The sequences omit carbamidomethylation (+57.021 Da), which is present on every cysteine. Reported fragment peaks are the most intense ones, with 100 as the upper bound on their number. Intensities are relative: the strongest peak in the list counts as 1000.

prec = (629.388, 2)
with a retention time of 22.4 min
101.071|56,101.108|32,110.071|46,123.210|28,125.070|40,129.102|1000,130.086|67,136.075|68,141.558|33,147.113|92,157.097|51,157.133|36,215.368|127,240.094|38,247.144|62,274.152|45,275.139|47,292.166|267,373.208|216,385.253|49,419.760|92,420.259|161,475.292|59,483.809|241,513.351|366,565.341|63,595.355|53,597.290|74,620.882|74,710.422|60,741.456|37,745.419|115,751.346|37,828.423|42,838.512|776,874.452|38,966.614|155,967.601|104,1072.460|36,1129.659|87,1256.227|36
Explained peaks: 147.11 -> y1 +K; 513.35 -> y4 +LRP; 741.46 -> y6 +LD; 838.51 -> y7 +P; 419.76 -> y7^2; 966.61 -> y8 +K; 483.81 -> y8^2; 1129.66 -> y9 +Y; 565.34 -> y9^2; 292.17 -> b2 +KY; 420.26 -> b3 +K; 745.42 -> b6 +PLD; 129.10 -> y1-H2O; 130.09 -> y1-NH3; 475.29 -> y8-NH3^2; 274.15 -> b2-H2O; 275.14 -> b2-NH3; 101.11 -> a1; 620.88 -> precursor-NH3^2; 595.36 -> internal PLDLR; 136.08 -> Imm-Y
Assignment: KYKPLDLRPK
Confidence: 99%
Mods: none; Formula: C59H100N16O14; Theoretical neutral mass: 1256.7605 Da; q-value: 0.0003; Protein match: Large ribosomal subunit protein uL29 (Rpl35, Q6ZWV7); Position in protein: 77-86

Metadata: The sample was sourced from Mus musculus. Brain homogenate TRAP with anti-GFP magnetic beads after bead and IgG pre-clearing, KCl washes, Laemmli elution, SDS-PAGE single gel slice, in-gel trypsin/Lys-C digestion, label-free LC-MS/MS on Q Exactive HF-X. The proteins were cleaved with trypsin. MS/MS fragmentation: HCD.